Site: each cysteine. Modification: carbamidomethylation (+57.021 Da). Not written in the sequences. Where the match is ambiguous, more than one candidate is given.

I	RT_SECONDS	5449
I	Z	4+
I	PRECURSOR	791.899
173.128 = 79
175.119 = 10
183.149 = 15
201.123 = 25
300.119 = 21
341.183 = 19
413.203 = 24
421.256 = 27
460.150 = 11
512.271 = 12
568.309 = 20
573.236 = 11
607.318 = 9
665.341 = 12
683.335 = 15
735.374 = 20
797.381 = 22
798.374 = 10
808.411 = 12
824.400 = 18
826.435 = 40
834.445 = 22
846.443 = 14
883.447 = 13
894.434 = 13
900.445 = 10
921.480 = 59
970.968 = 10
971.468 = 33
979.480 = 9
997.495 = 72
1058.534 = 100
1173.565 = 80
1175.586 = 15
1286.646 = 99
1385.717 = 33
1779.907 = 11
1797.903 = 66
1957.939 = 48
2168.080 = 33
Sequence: SLGGDPDKINPICPSDLVIDHSVQADFVR
How sure: very high
Mods: only the fixed ones; Molecular formula: C137H218N38O46S; Share of listed intensity explained: 80%; Observed mass: 3163.567 Da
Marked peaks: 173.128 -> a2 | 175.119 -> y1 | 201.123 -> b2 | 300.119 -> internal-PSD | 341.183 -> internal-PDK | 413.203 -> internal-PSDL | 421.256 -> y3 | 460.150 -> internal-CPSD | 512.271 -> internal-PSDLV | 568.309 -> internal-PDKIN | 607.318 -> y5 | 735.374 -> y6 | 834.445 -> y7 | 883.447 -> b9 | 921.480 -> y8 | 970.968 -> y17-17(2+) | 979.480 -> y17(2+) | 997.495 -> b10 | 1058.534 -> y9 | 1173.565 -> y10 | 1286.646 -> y11 | 1385.717 -> y12 | 1779.907 -> y16-18 | 1797.903 -> y16 | 1957.939 -> y17 | 2168.080 -> y19

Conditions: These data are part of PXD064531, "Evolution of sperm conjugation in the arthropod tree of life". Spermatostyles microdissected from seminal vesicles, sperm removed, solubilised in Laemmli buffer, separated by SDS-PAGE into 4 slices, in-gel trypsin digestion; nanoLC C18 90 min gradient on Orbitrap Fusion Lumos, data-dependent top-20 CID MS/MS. The digest was prepared with trypsin. Spectra from Orbitrap Fusion Lumos.